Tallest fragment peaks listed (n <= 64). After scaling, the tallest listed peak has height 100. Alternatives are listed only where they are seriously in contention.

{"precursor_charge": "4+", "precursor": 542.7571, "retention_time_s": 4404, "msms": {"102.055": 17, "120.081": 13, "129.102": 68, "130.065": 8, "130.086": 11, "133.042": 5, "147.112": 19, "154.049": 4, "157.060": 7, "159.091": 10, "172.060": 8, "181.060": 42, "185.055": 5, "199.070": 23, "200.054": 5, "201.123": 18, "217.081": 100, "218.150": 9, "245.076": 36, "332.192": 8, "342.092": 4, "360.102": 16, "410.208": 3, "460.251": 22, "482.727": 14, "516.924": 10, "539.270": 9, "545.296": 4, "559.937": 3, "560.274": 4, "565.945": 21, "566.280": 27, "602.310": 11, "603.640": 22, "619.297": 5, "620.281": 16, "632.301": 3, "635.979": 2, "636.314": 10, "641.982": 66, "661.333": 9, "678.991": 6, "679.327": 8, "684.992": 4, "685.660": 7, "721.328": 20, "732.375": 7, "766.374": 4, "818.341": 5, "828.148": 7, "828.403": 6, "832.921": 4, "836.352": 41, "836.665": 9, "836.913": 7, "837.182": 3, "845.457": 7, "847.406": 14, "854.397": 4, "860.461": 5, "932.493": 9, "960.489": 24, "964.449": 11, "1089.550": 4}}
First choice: DEDLFREWLKDTC[+57.0215]GANAK
Est. probability: 0.99
Also possible: none in contention
Mods: carbamidomethylation on C13; Chemical formula: C93H142N26O32S; Calculated mass: 2167.0004 Da; Error: -0.5 ppm; Cleavages seen: 13 of 17; Species: Homo sapiens
Assignments:
* 102.055 = immonium E
* 120.081 = immonium F
* 129.102 = y1-H2O
* 130.086 = y1-NH3
* 133.042 = immonium C(cam)
* 147.112 = y1
* 159.091 = immonium W
* 201.123 = y2-NH3
* 217.081 = a2
* 218.150 = y2
* 245.076 = b2
* 332.192 = y3
* 342.092 = b3-H2O
* 360.102 = b3
* 460.251 = y5
* 482.727 = y9(2+)
* 539.270 = y10(2+)
* 565.945 = y14(3+)
* 566.280 = y14(3+) M+1
* 603.640 = y15(3+)
* 619.297 = internal FREW
* 620.281 = y6
* 641.982 = y16(3+)
* 684.992 = y17(3+)
* 721.328 = y7
* 766.374 = y13-NH3(2+)
* 818.341 = y8-H2O
* 836.352 = y8
* 964.449 = y9

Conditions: Biological source: Homo sapiens. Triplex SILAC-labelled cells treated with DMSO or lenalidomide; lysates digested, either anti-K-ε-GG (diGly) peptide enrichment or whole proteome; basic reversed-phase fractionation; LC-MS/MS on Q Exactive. The sample: extract: whole proteome; method: triplex SILAC (light/medium/heavy), basic reversed-phase fractionation, Q Exactive; silac mix: light lenalidomide 1 uM, medium lenalidomide 10 uM, heavy DMSO; fraction: 09. Digestion was done with trypsin. Fragmentation mode: HCD.